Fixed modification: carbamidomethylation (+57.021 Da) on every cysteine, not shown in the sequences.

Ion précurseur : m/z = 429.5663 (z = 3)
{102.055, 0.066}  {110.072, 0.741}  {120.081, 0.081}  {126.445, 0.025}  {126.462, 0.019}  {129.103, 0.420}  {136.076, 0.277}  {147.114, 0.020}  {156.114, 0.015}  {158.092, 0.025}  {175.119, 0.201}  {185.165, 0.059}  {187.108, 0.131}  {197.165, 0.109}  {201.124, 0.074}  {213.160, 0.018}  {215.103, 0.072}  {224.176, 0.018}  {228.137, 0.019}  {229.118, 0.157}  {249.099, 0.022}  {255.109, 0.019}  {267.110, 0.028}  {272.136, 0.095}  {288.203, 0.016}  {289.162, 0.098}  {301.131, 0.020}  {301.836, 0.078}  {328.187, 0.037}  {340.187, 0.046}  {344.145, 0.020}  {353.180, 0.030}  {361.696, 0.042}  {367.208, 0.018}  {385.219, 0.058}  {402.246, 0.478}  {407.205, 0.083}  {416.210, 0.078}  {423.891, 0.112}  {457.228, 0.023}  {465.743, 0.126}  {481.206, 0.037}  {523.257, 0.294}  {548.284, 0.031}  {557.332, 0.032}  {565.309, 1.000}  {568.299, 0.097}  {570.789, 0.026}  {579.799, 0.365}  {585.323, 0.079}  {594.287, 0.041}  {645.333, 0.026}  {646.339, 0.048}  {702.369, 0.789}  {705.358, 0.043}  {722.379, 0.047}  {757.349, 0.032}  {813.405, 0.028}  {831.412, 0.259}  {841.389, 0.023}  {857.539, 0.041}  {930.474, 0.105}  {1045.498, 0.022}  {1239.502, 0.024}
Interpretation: KLDVEHYLNR
Chance of being right: 0.99
Modified residues: none | Theoretical neutral mass: 1285.6779 Da | Precursor mass error: -0.6 ppm | Matched intensity: 85% | Bonds covered: 9 of 9 | Source protein: Amino-acid acetyltransferase, mitochondrial (SMACR_00870, A0A8S9A559) | Residues: 541-550 | Residues the ladder does not order: none
Assigned peaks:
imm E 102.055
imm H 110.072
imm Y 136.076
y1-NH3 158.092
y1 175.119
int DV-CO 187.108
int LD-CO 201.124
int DV 215.103
b2-H2O 224.176
int LD 229.118
int EH-H2O 249.099
int EH 267.110
y2-NH3 272.136
y2 289.162
int HY 301.131
int LDV 328.187
b3-NH3 340.187
int DVE 344.145
b6-NH3²⁺ 353.180
b6²⁺ 361.696
y3-NH3 385.219
y3 402.246
y6-H2O²⁺ 407.205
y6²⁺ 416.210
precursor-NH3³⁺ 423.891
y7-NH3²⁺ 457.228
y7²⁺ 465.743
int DVEH 481.206
y8²⁺ 523.257
y4-NH3 548.284
a5 557.332
y4 565.309
b5-NH3 568.299
y9-H2O²⁺ 570.789
y9²⁺ 579.799
b5 585.323
y5 702.369
b6-NH3 705.358
b6 722.379
y6-H2O 813.405
y6 831.412
y7 930.474
y8 1045.498

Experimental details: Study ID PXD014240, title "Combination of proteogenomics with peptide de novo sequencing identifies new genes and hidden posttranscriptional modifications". The sample analysed here came from Sordaria macrospora. Conditions of this sample: strain: R19027 (wild type); genotype: wild type; genome: PRJNA391581; material: mycelium; time: 7 days; medium: BMM liquid medium; method: trypsin digestion, pH 8. Cleavage enzyme: trypsin.